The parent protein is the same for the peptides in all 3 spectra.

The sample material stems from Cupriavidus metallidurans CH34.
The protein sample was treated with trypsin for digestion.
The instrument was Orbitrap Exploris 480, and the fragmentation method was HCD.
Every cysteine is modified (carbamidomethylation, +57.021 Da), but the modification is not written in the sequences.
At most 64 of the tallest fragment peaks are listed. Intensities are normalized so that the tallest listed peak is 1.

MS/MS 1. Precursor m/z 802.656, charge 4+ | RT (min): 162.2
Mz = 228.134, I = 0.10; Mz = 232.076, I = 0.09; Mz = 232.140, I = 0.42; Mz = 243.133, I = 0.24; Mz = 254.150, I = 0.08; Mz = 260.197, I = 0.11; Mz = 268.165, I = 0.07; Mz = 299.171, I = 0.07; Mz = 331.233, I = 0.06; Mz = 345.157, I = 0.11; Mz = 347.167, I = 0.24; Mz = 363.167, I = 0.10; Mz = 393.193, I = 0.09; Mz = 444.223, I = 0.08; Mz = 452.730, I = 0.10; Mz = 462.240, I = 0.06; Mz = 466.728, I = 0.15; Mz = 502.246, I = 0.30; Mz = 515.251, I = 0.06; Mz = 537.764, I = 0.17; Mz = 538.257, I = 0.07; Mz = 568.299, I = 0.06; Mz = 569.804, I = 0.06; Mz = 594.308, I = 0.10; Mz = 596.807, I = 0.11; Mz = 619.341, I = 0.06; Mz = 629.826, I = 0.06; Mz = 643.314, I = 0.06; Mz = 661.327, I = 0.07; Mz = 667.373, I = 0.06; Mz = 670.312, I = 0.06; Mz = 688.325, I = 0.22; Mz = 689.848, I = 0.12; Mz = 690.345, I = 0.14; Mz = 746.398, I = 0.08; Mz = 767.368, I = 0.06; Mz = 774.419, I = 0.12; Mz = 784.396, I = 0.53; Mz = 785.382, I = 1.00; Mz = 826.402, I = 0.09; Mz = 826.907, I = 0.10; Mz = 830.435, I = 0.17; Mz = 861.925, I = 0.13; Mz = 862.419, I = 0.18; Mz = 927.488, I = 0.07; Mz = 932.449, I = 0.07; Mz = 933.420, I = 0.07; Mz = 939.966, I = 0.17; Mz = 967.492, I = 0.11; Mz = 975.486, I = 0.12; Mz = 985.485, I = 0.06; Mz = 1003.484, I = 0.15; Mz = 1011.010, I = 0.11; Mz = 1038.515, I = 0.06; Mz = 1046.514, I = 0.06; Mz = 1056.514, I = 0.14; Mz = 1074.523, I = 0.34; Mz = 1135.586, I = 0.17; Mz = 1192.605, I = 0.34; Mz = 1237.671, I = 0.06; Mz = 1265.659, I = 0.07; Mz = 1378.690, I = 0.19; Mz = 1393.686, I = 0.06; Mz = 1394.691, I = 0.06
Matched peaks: 260.197 y2, 331.233 y3, 830.435 y9, 967.492 y10, 1135.586 y12, 568.299 y12++, 1192.605 y13, 596.807 y13++, 1378.690 y14, 689.848 y14++, 746.398 y15++, 826.402 y16++, 861.925 y17++, 939.966 y19++, 975.486 y20++, 1011.010 y21++, 688.325 b8, 785.382 b9, 932.449 b10, 1003.484 b11, 1074.523 b12, 670.312 b8-H2O, 767.368 b9-H2O, 985.485 b11-H2O, 1056.514 b12-H2O, 228.134 internal AGV, 232.076 internal AC, 299.171 internal AAGV, 345.157 internal ACL, 690.345 y14++ isotope, 826.907 y16++ isotope, 862.419 y17++ isotope
Match: LAGSSGTNPFAAIAAGVACLWGPAHGGANEAALK - confident

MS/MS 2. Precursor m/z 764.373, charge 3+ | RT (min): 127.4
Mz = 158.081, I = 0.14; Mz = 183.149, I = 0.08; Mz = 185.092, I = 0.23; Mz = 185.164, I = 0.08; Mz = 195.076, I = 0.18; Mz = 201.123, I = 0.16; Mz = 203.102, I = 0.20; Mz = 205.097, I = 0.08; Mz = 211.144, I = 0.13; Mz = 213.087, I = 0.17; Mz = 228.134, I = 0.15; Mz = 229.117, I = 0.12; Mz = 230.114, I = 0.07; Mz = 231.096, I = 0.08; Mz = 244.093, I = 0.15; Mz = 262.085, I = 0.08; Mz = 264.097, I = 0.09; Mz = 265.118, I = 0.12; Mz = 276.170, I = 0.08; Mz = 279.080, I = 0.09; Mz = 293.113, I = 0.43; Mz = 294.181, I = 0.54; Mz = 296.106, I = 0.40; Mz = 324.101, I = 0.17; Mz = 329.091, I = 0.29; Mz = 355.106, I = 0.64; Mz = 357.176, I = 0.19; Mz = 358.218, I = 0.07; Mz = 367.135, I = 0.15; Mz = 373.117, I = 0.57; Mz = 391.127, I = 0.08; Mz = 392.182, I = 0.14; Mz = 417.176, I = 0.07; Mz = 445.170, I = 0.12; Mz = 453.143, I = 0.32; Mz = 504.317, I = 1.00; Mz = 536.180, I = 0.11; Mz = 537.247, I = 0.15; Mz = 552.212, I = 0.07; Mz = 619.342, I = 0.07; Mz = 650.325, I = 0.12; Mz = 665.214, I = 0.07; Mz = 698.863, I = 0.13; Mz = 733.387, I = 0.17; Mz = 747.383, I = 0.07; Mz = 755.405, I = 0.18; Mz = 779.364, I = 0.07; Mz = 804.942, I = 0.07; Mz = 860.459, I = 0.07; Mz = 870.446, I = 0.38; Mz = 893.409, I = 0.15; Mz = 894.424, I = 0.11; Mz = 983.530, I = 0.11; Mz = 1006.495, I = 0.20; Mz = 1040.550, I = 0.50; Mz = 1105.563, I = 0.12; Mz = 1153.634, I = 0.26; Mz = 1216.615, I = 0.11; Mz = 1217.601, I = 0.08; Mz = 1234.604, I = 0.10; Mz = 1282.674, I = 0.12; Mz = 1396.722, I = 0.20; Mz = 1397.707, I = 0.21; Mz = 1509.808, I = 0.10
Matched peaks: 294.181 y2, 504.317 y4, 619.342 y5, 733.387 y6, 870.446 y7, 983.530 y8, 1040.550 y9, 1153.634 y10, 1282.674 y11, 1396.722 y12, 698.863 y12++, 1509.808 y13, 755.405 y13++, 804.942 y14++, 231.096 b2, 391.127 b3, 276.170 y2-H2O, 860.459 y15-H2O++, 213.087 b2-H2O, 373.117 b3-H2O, 536.180 b4-H2O, 203.102 a2, 183.149 internal PL-CO, 201.123 internal EV-CO, 211.144 internal PL, 228.134 internal LN, 229.117 internal EV, 244.093 internal NE, 262.085 internal TC, 265.118 internal YE-CO, 293.113 internal YE, 296.106 internal CY-CO, 324.101 internal CY, 357.176 internal LNE, 367.135 internal HND, 392.182 internal YEV, 453.143 internal CYE, 552.212 internal CYEV
Match: ETCYEVLNELGLHNDPLFK - confident

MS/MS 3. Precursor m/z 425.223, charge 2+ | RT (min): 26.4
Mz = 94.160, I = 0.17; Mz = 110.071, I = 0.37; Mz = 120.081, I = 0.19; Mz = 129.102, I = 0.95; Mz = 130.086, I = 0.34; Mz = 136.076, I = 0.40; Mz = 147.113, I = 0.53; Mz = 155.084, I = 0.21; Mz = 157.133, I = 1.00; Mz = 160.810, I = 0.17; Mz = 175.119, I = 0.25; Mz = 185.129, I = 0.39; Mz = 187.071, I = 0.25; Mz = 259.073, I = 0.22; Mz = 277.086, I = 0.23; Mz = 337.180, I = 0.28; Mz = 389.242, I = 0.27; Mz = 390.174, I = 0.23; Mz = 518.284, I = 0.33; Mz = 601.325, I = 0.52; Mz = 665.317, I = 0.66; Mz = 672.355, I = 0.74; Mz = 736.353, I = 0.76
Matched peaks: 147.113 y1, 389.242 y3, 518.284 y4, 665.317 y5, 736.353 y6, 185.129 b2, 129.102 y1-H2O, 130.086 y1-NH3, 601.325 y5-CH4SO, 672.355 y6-CH4SO, 157.133 a2, 259.073 internal M[Oxidation]E-H2O, 277.086 internal M[Oxidation]E
Match: LAM[Oxidation]ELEK - confident

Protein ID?
Citrate synthase (gltA, Q1LKG8).

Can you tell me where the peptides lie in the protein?
LAGSSGTNPFAAIAAGVACLWGPAHGGANEAALK (245-278), ETCYEVLNELGLHNDPLFK (325-343), LAMELEK (344-350).

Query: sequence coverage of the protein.
Sequence coverage: 60/433 residues, 14%.